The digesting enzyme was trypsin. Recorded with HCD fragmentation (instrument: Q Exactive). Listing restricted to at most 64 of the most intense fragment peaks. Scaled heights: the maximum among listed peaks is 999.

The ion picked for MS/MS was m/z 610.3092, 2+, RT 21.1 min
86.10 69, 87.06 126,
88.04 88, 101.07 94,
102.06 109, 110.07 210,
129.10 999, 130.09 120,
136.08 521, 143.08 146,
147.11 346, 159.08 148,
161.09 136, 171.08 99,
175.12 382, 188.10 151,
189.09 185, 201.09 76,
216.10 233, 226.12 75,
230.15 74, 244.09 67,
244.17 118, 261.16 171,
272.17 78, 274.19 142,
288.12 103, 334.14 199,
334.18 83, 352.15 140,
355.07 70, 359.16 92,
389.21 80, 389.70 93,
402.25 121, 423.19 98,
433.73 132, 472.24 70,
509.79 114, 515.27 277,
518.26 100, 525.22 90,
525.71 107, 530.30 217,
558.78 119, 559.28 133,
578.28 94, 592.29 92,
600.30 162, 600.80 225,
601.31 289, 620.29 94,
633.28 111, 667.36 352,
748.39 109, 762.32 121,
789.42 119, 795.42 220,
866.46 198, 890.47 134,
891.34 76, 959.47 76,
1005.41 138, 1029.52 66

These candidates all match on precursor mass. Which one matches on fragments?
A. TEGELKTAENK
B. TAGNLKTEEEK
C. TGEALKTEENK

Answer: C
b and y ions matched in the spectrum: 4 for A, 1 for B and 9 for C.

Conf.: 0.99
Assigned peaks:
y1-H2O	129.10
y1	147.11
parent-H2O^2	601.31
y2	261.16
b2	159.08
Imm-N	87.06
y1-NH3	130.09
y6	748.39
Imm-E	102.06
b3	288.12
y5	620.29
b4	359.16
b9	959.47
b5	472.24
Imm-L/I	86.10
Likely interfering peptide: TSYAQHQQVR, charge 2, m/z 609.30; its peaks: y1 175.12, b2 189.09, y2 274.19, b3 352.15, y3 402.25, b4 423.19, y4 530.30, y5 667.36, y6 795.42, y7 866.46, y8 1029.52